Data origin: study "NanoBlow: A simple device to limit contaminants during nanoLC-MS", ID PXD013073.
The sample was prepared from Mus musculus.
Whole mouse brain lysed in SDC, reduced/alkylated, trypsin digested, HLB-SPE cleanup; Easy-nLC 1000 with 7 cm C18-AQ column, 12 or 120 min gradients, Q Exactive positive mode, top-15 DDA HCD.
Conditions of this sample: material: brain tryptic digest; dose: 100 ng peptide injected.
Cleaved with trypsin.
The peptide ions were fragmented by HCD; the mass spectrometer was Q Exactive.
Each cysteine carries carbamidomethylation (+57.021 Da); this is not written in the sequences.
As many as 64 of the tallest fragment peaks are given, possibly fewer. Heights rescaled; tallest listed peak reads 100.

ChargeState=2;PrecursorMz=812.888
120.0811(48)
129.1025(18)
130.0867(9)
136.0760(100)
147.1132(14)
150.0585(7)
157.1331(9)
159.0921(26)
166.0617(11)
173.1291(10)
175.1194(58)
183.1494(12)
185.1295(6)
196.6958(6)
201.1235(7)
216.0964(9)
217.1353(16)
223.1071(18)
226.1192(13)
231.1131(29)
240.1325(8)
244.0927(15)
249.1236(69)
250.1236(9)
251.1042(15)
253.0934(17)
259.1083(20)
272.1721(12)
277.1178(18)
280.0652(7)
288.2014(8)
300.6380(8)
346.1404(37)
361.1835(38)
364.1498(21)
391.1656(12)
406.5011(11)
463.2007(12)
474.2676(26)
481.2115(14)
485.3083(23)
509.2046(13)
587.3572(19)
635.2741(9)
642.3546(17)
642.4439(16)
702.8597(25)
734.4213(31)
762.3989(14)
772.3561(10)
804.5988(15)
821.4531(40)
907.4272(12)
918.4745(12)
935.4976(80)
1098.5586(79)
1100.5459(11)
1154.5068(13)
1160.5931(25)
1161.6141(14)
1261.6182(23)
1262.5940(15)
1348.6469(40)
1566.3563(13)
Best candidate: EFSYYNSFLIADR, 99%
Molecular formula: C76H105N17O23
Calculated mass: 1623.7569 Da
Intensity explained: 60%
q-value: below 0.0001
Species: Mus musculus
Stretches of unproven order: E1-F2, A11-D12
Explained peaks: 175.1194 = y1 | 361.1835 = y3 | 474.2676 = y4 | 587.3572 = y5 | 734.4213 = y6 | 821.4531 = y7 | 935.4976 = y8 | 1098.5586 = y9 | 1261.6182 = y10 | 1348.6469 = y11 | 277.1178 = b2 | 364.1498 = b3 | 918.4745 = y8-NH3 | 259.1083 = b2-H2O | 346.1404 = b3-H2O | 509.2046 = b4-H2O | 249.1236 = a2 | 157.1331 = internal IA-CO | 185.1295 = internal IA | 223.1071 = internal SY-CO | 251.1042 = internal SY | 120.0811 = imm F | 136.0760 = imm Y